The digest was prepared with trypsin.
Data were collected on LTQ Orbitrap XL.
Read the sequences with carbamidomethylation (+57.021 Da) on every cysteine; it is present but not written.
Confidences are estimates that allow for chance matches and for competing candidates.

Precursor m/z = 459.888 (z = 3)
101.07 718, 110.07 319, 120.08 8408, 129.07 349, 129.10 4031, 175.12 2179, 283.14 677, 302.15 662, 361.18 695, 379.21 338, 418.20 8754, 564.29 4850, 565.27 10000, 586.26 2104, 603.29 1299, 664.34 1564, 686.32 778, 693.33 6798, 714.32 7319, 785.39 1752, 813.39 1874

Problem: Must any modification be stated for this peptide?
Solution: No modifications to list.

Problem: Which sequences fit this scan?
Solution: ARDEGGQVFGGER
Match probability: 99%
Not ruled out: none

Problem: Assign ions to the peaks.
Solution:
ion	m/z
imm Q	101.07
imm F	120.08
y1	175.12
y5++	283.14
y3	361.18
y4	418.20
y5	565.27
b6	586.26
y6	664.34
b7	714.32
a8	785.39
b8	813.39

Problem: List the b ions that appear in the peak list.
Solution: b6, b7 and b8.